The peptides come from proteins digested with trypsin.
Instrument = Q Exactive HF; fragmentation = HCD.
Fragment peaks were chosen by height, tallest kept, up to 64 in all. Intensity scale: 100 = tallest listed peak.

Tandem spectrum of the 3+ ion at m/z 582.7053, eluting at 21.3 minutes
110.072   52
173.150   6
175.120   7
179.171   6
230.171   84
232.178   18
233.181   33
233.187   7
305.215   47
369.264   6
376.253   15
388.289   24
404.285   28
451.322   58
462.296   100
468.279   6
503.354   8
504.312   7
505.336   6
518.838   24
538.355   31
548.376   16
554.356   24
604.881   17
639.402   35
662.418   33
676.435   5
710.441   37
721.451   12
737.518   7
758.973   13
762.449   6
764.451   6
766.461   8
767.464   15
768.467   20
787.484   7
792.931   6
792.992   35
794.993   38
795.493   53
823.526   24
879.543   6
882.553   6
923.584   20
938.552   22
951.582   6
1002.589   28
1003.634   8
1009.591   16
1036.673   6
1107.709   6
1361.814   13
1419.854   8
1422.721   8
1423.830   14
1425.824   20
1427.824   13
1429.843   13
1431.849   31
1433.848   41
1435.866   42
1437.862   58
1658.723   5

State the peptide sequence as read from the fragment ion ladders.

Precursor m/z 582.7053 at 3+ works out to 1745.094 Da neutral mass.

y series read C-terminus first; origin at water plus a proton (19.018):
y1 451.322: +432.304 = K(+304.21)
y2 538.355: +87.033 = S
y3 639.402: +101.047 = T
y4 710.441: +71.039 = A
y5 823.526: +113.085 = L/I
y6 938.552: +115.026 = D
y7 1009.591: +71.039 = A
Taking the last y ion from MH+ leaves 736.51 = K(+304.21) with the terminal +304.21

Starting from a proton (1.007), the b series reads from the N-terminus:
b1 737.518: +736.511 = K(+304.21) with the terminal +304.21
b? 923.584: +186.066 = a gap consistent with W, or A + D, or E + G
b? 1036.673: +113.089 = L/I
b? 1107.709: +71.036 = A
Last b ion to MH+ minus water: 620.38 = a gap that this step does not resolve

Peptide: (+304.21)-K(+304.21)ADIATSK(+304.21) | calculated mass: 1745.087 Da. Caveat: nothing in these steps tells L from I.

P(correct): 99%
Fragment matches: 451.32 -> y1; 538.36 -> y2; 639.40 -> y3; 710.44 -> y4; 823.53 -> y5; 938.55 -> y6; 1009.59 -> y7; 737.52 -> b1; 369.26 -> b1^2; 923.58 -> b3; 462.30 -> b3^2; 1036.67 -> b4; 518.84 -> b4^2; 1107.71 -> b5; 554.36 -> b5^2; 604.88 -> b6^2; 305.22 -> whole tag